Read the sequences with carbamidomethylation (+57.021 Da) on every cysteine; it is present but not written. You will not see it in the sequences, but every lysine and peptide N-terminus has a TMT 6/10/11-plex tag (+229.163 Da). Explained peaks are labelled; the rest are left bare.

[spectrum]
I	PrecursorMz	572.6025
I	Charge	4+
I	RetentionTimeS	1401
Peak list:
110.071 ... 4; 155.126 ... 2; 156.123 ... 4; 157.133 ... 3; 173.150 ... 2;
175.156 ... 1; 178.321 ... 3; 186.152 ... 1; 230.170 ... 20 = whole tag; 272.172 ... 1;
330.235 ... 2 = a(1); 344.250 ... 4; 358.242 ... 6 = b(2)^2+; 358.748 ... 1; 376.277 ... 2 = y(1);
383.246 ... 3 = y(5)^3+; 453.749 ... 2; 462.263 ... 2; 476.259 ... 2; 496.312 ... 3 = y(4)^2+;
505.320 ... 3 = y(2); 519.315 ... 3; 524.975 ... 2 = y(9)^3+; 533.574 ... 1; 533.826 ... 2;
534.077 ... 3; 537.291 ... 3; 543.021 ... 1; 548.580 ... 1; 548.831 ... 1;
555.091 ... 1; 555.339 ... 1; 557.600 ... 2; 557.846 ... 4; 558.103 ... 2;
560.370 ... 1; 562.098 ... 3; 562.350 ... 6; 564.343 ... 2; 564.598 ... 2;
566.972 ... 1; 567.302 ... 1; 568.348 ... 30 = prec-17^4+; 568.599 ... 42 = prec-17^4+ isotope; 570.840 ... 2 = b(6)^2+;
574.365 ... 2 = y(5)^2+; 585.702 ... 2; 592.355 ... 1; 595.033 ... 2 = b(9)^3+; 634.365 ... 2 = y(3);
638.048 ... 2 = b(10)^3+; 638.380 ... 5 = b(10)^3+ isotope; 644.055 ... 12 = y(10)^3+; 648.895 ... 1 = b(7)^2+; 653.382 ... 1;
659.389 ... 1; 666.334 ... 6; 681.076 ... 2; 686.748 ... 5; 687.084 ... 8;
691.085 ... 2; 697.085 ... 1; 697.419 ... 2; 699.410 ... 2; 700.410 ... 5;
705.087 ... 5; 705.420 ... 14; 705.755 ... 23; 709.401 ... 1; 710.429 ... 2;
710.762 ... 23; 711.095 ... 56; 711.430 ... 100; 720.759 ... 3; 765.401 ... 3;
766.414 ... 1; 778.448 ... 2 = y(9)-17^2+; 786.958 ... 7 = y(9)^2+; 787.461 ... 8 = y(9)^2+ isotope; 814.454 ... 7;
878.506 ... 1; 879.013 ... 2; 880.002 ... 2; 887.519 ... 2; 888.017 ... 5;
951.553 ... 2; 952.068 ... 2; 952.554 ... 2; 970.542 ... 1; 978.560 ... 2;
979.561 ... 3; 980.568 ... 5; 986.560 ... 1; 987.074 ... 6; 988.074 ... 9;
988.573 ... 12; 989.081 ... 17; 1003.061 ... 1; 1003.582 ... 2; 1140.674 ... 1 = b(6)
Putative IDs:
1. QKPQAERKEEK - fairly confident, 90%
Elemental formula: C89[13C]16H179N23[15N]4O28
Error: -1.0 ppm
Bonds covered: 7 of 10
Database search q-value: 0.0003
Observed mass: 2286.381 Da
Order not shown by the fragments: P3-E6

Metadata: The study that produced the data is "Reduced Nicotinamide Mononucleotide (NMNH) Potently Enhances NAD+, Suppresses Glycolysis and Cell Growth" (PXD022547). The sample derives from Homo sapiens. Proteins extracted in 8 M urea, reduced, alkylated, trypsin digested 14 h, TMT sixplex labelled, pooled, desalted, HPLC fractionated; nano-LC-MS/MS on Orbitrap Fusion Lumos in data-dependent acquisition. Conditions of this sample: material: cultured cells. The digest was prepared with trypsin. Acquisition details: instrument Orbitrap Fusion Lumos, fragmentation HCD.